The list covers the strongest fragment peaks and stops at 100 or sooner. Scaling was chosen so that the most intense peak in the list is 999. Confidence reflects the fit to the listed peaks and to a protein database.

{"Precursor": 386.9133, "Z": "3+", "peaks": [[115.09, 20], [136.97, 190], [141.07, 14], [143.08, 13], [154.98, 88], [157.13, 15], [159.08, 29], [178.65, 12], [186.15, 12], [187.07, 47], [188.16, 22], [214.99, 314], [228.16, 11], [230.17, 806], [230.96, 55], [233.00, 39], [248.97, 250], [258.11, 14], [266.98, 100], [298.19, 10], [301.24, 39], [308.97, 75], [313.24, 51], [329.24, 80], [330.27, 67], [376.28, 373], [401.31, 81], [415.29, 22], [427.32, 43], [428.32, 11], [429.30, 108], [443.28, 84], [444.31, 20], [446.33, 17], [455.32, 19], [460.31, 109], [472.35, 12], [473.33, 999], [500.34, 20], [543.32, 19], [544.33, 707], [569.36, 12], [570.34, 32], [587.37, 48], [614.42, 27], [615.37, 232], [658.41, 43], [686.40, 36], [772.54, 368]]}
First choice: K(+229.16)ADAAPK(+229.16)
ID confidence: moderate, 65%
Next best: (+229.16)-KADAAPK(+229.16) (very low, 5%)
These differ only in where the modification sits.
Observed mass: 1157.718 Da
Peak annotations (best match): y2+ (473.33) | whole tag (230.17) | b3+ (544.33) | y1+ (376.28) | b4+ (615.37) | b2+ (429.30) | a2+ (401.31) | a1+ (330.27) | a4+ (587.37) | internal AD (187.07) | a5+ (658.41) | b5+ (686.40) | internal AD-CO (159.08) | internal AA-CO (115.09) | y2-H2O+ (455.32) | internal ADA (258.11) | internal AA (143.08)

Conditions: The sample under study is from Staphylococcus aureus. Sample conditions: tmt mix: ticagrelor doses and temperatures (2D thermal proteome profiling). Digestion: trypsin. The peptides were measured on Q Exactive.